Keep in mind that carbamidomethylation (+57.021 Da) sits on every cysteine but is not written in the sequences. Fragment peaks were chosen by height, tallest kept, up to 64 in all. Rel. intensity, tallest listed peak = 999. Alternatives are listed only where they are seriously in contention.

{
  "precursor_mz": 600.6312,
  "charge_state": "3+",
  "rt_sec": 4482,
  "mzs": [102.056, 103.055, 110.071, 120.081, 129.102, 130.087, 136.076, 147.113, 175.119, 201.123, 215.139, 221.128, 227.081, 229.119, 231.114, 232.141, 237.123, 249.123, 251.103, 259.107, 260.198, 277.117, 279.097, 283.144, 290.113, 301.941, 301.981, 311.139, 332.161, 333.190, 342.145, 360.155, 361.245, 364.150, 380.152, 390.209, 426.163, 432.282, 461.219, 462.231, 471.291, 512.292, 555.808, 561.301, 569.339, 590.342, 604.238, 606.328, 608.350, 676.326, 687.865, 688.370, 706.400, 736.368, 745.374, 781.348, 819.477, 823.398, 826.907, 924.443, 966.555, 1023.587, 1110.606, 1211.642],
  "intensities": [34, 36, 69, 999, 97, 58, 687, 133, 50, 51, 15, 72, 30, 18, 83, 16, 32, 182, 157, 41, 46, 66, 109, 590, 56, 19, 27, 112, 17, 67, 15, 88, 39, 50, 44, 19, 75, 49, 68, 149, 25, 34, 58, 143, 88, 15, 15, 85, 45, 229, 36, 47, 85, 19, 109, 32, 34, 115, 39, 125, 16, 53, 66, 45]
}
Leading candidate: FYDYTSGFLHHATIK [very high]
Chemical formula: C86H118N20O23 | Theoretical neutral mass: 1798.8679 Da | Intensity explained: 66% | Cleavages seen: 14 of 14 | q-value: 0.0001 | Measured neutral mass: 1798.872 Da
Fragment ions:
110.071	imm(H)
120.081	imm(F)
129.102	y(1)-H2O
130.087	y(1)-NH3
136.076	imm(Y)
147.113	y(1)
215.139	internal-TI
251.103	internal-YD-CO
260.198	y(2)
279.097	internal-YD
283.144	a(2)
311.139	b(2)
361.245	y(3)
426.163	b(3)
432.282	y(4)
512.292	y(9)^2
555.808	y(10)^2
569.339	y(5)
606.328	y(11)^2
687.865	y(12)^2
688.370	y(12)^2 isotope
706.400	y(6)
736.368	y(13)-H2O^2
745.374	y(13)^2
819.477	y(7)
826.907	y(14)^2
966.555	y(8)
1023.587	y(9)
1110.606	y(10)
1211.642	y(11)
Probably co-isolated: EFTFDVETGR [z=2] - y(1) 175.119, y(2) 232.141, b(2) 277.117, y(3) 333.190, y(4) 462.231, y(5) 561.301, y(6) 676.326, y(7) 823.398, y(8) 924.443

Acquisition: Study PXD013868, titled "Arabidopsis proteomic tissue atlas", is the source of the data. Species: Arabidopsis thaliana. Conditions of this sample: strain: Columbia-0; genotype: wild type. Digestion enzyme: trypsin. Spectra from Q Exactive HF, fragmentation method HCD.